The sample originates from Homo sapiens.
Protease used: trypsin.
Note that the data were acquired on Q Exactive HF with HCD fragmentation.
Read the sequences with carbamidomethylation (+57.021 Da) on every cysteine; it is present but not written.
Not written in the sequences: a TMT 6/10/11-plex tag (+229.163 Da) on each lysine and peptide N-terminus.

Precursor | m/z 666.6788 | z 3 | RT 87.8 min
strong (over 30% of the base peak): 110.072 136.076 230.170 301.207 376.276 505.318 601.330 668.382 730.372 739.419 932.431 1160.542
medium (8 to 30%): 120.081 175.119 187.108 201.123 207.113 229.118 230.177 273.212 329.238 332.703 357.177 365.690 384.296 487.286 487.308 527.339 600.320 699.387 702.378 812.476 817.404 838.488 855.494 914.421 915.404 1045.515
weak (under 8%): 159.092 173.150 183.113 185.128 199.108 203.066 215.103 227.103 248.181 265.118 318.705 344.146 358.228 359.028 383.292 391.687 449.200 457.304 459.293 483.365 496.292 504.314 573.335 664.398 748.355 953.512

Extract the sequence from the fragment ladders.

Precursor at m/z 666.6788 and 3+, hence neutral mass 1997.015 Da.

For the y series, read from the C-terminus and start from water plus a proton (19.018):
y1 376.276: +357.258 = K(+229.16)
y2 505.318: +129.042 = E
y3 668.382: +163.064 = Y
y4 739.419: +71.037 = A
y5 838.488: +99.069 = V
y6 953.512: +115.024 = D
From the final y ion to the whole peptide (MH+): 1044.51 = an unresolved gap

Take a proton (1.007) as the start and read the b series from the N-terminus:
b1 301.207: +300.200 = A with the terminal +229.16
b2 487.286: +186.079 = W
b3 601.330: +114.044 = N
b4 730.372: +129.042 = E
b5 817.404: +87.032 = S
b6 932.431: +115.027 = D
b7 1045.515: +113.084 = L/I
b8 1160.542: +115.027 = D

Assigned peptide AWNESDLDVAYEK, theoretical mass 1997.015 Da. The masses do not tell L from I, so that choice is not read from the ladders.

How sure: 99%
Fragment matches:
m/z 136.08: imm(Y)
m/z 159.09: imm(W)
m/z 187.11: internal-DV-CO
m/z 201.12: internal-DL-CO
m/z 203.07: internal-SD
m/z 215.10: internal-DV
m/z 229.12: internal-DL
m/z 230.17: whole tag
m/z 273.21: a1
m/z 301.21: b1
m/z 344.15: internal-DLD
m/z 376.28: y1
m/z 449.20: internal-DVAY
m/z 459.29: a2
m/z 487.29: b2
m/z 487.31: y2-H2O
m/z 505.32: y2
m/z 573.34: a3
m/z 601.33: b3
m/z 668.38: y3
m/z 702.38: a4
m/z 730.37: b4
m/z 739.42: y4
m/z 817.40: b5
m/z 838.49: y5
m/z 914.42: b6-H2O
m/z 915.40: b6-NH3
m/z 932.43: b6
m/z 953.51: y6
m/z 1045.52: b7
m/z 1160.54: b8